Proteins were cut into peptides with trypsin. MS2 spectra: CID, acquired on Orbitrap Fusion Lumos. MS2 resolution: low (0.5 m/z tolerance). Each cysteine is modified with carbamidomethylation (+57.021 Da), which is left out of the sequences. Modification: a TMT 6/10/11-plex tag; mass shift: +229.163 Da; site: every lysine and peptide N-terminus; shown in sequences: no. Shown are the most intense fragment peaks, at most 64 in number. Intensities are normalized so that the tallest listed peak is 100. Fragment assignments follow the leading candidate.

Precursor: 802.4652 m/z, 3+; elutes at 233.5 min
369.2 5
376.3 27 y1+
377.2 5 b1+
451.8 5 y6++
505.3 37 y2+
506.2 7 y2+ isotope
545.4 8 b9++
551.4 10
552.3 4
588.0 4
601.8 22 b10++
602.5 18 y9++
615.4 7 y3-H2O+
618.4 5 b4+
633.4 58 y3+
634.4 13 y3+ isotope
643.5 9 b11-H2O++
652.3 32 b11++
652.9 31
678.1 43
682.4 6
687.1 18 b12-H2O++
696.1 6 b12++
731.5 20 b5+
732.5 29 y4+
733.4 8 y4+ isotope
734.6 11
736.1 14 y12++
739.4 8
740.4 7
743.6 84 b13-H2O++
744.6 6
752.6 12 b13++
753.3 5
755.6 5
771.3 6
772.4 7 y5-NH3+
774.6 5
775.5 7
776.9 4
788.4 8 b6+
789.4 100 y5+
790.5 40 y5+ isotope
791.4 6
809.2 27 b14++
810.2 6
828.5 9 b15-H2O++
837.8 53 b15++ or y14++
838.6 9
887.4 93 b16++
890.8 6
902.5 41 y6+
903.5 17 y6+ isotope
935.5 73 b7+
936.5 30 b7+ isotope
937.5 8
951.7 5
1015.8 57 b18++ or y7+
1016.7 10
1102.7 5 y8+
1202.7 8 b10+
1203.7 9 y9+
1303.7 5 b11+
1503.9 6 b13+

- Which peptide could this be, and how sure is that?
  - FLGAIGM[Oxidation]PGLTSLIGVQEK - 0.98

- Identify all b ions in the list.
  b1, b4, b5, b6, b7, b9, b10, b11, b12, b13, b14 and b16.

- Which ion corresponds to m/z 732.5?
  The signal at m/z 732.5 corresponds to y4+, namely the last 4 residues (VQEK), charge 1+.

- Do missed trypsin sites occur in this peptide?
  Count: 0.

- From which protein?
  Prostaglandin reductase 2 (Ptgr2, Q5BK81), residues 129 to 147; the same sequence is also encoded elsewhere (other genes: 1).